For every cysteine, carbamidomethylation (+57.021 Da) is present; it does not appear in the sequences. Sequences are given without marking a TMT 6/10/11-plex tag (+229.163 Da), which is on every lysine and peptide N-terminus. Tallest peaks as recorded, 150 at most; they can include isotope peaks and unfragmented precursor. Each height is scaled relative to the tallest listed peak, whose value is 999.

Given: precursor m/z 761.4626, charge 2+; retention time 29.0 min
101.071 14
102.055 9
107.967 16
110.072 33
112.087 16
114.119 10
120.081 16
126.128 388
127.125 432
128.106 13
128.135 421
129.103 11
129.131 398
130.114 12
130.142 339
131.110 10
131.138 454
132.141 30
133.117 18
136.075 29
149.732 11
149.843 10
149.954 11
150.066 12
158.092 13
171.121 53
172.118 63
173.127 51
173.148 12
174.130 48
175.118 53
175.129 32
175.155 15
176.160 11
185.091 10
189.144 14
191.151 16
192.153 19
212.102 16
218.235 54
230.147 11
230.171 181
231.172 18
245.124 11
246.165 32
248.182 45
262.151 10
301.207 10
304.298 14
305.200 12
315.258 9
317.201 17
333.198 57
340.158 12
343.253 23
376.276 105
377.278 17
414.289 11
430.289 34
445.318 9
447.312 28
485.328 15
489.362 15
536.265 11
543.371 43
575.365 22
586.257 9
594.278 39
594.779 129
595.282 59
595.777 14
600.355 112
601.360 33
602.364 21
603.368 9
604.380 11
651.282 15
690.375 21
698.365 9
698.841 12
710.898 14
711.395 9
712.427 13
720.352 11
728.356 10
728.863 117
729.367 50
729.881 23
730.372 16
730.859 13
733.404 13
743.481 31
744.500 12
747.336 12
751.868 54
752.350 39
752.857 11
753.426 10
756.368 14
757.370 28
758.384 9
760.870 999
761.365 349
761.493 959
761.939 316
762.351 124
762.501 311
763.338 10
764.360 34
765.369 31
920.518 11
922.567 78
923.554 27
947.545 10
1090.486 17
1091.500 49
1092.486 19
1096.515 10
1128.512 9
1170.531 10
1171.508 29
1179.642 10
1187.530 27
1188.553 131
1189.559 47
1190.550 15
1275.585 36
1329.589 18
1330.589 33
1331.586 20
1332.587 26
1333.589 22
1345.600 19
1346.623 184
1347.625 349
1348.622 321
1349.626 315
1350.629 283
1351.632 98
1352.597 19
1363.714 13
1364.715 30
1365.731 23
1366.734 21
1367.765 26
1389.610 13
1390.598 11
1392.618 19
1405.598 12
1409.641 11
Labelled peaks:
y1 +K	376.276
y2 +A	447.312
y3 +Q	575.365
y4 +H	712.427
y6 +PL	922.567
b1 +L	343.253
b2 +A	414.289
b3 +A	485.328
b4 +D	600.355
b7 +PLH	947.545
y2-NH3	430.289
a1	315.258
Imm-Q	101.071
Imm-H	110.072
intact tag	230.171
reporter	126.128
reporter	127.125
reporter	128.135
reporter	129.131
reporter	130.142
reporter	131.138
reporter iso1	132.141
intact tag iso1	231.172
y1 iso1	377.278
b4 iso1	601.360
b4 iso2	602.364
b4 iso3	603.368
Best candidate: LAADPLHQAK
Certainty: 0.90
Modifications: only the fixed ones | Monoisotopic mass: 1520.9081 Da | Precursor mass error: +1.7 ppm | Explained intensity: 31% | Bond coverage: 8 of 9 | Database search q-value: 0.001 | Protein: Nesprin-2 (Syne2, A0A8I5ZNW6) | Taxon: Rattus norvegicus | Observed mass: 1520.911 Da | Stretches of unproven order: P5-L6

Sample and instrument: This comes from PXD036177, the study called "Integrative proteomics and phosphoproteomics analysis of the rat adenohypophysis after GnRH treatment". The sample was sourced from Rattus norvegicus. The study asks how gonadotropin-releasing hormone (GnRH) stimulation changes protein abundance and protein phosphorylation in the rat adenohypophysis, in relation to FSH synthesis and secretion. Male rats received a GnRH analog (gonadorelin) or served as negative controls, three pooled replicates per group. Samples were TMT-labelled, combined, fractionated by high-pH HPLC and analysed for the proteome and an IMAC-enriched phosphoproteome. Experimental condition: material: adenohypophysis; multiplexed conditions: negative control and GnRH (gonadorelin) treated. Peptides were produced with trypsin as the protease. Acquired on Q Exactive HF with HCD.